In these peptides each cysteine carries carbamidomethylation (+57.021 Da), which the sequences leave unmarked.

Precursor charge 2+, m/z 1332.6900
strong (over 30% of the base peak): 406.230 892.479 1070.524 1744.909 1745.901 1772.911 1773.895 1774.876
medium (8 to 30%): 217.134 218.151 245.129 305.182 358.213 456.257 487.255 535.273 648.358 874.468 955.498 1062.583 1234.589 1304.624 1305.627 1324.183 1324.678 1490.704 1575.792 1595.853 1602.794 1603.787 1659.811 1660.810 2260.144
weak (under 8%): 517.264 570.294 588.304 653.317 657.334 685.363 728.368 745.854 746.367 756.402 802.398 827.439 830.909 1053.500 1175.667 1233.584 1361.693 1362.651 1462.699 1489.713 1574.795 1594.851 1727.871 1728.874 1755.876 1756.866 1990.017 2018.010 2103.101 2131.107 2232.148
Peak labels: internal PF-CO = 217.134; y2 = 218.151; internal PF = 245.129; y3 = 305.182; internal IPF = 358.213; y4 = 406.230; b4 = 456.257; internal PFLE = 487.255; y5-H2O = 517.264; y5 = 535.273; internal PFLET = 588.304; y6 = 648.358; b6 = 685.363; b7 = 756.402; b8 = 827.439; y8-H2O = 874.468; y8 = 892.479; b9 = 955.498; b10-NH3 = 1053.500; y10 = 1062.583; b10 = 1070.524; y11 = 1175.667; b11 = 1233.584; b11 isotope = 1234.589; b12 = 1304.624; b12 isotope = 1305.627; precursor-NH3^2 = 1324.183; precursor-NH3^2 isotope = 1324.678; b14 = 1489.713; b14 isotope = 1490.704; a15 = 1574.795; a15 isotope = 1575.792; y15 = 1594.851; b15 = 1602.794; b15 isotope = 1603.787; b16 = 1659.811; b16 isotope = 1660.810; b17-NH3 = 1755.876; b17-NH3 isotope = 1756.866
Candidate peptides:
  RAVETQAAQDYAGQLGIPFLETSAK, almost certain, 99%
Modifications: none | Chemical formula: C117H186N32O39 | Theoretical neutral mass: 2663.3555 Da | Matched intensity: 57% | Bond coverage: 17 of 24 | Taxon: Caenorhabditis elegans | Order not shown by the fragments: R1-E4, T5-Q6, G13-Q14, P18-F19, A24-K25

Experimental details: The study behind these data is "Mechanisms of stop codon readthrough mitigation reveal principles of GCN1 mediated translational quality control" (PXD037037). Species listed for the study: Caenorhabditis elegans and Homo sapiens. Cleaved with trypsin. Acquisition: HCD on Q Exactive HF.